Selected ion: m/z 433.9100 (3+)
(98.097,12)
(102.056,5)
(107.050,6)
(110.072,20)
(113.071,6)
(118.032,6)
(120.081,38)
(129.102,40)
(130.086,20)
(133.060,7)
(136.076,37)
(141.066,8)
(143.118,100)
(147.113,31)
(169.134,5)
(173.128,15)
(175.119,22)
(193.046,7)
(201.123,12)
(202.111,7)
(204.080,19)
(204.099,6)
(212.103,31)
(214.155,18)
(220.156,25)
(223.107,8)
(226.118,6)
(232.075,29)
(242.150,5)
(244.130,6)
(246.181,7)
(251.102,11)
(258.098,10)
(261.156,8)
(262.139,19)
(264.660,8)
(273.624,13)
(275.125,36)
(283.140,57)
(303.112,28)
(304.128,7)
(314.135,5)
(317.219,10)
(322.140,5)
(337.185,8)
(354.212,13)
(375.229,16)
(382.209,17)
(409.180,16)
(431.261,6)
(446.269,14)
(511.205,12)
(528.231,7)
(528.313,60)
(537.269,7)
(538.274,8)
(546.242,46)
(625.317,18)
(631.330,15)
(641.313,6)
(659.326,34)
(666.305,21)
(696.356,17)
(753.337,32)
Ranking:
  HHGVDIIPNAVK (confidence 0.99)
Molecular formula: C58H94N18O16
Calculated mass: 1298.7095 Da
Matched intensity: 39%
Bond coverage: 8 of 11
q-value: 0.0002
Taxon: Plasmodium falciparum
Measured neutral mass: 1298.708 Da
Stretches of unproven order: G3-D5
Assigned peaks:
- 147.113: y1
- 246.181: y2
- 317.219: y3
- 431.261: y4
- 528.313: y5
- 264.660: y5²⁺
- 275.125: b2
- 546.242: b5
- 273.624: b5²⁺
- 659.326: b6
- 129.102: y1-H2O
- 130.086: y1-NH3
- 314.135: b3-H2O
- 528.231: b5-H2O
- 641.313: b6-H2O
- 631.330: a6
- 283.140: PNA internal
- 382.209: PNAV internal
- 409.180: HGVD internal
- 110.072: imm. H

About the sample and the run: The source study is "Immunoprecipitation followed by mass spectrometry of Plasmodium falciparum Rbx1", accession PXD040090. The sample was prepared from Plasmodium falciparum 3D7. Sample conditions: genotype: episomal PfRbx1-myc expression; treatment: Myc-Trap immunoprecipitation; extract: anti-Myc immunoprecipitate eluate. The sample was digested using trypsin. Instrument: Q Exactive HF, HCD.